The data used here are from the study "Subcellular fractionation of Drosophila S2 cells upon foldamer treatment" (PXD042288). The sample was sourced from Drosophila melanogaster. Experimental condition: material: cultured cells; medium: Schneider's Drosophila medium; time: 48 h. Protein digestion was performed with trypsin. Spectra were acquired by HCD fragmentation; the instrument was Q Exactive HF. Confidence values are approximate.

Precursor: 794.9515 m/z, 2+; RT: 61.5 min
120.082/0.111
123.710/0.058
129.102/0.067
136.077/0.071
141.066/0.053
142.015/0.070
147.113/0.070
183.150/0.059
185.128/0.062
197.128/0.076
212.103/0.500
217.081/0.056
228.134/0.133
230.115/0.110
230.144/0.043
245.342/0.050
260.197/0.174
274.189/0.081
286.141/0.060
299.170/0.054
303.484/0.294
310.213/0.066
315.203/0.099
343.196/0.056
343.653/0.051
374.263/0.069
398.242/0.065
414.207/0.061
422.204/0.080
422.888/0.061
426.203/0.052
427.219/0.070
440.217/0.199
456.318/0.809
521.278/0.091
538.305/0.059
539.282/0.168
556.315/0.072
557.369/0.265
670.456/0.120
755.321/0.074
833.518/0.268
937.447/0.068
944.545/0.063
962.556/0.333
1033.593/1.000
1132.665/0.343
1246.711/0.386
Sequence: GTALNVAEYLTPVLK, secure
Theoretical neutral mass: 1587.8872 Da
Precursor error: +0.8 ppm
Intensity explained: 79%
Cleavages seen: 11 of 14
Protein: Ubiquitin-like-conjugating enzyme ATG3 (Atg3, Q9VVS6)
Location: 10-24
Protein's organism: Drosophila melanogaster
Order not fixed by the main ion series: G1-A3, P12-V13
Peaks accounted for: 129.102 (y1-H2O), 136.077 (imm. Y), 141.066 (b2-H2O), 147.113 (y1), 185.128 (internal AL), 197.128 (internal PV), 212.103 (b3-H2O), 228.134 (internal LN), 230.115 (b3), 260.197 (y2), 299.170 (internal ALN), 310.213 (internal PVL), 315.203 (a4), 343.196 (b4), 398.242 (internal ALNV), 440.217 (b5-NH3), 456.318 (y4), 538.305 (b6-H2O), 539.282 (b6-NH3), 556.315 (b6), 557.369 (y5), 670.456 (y6), 833.518 (y7), 944.545 (y8-H2O), 962.556 (y8), 1033.593 (y9), 1132.665 (y10), 1246.711 (y11)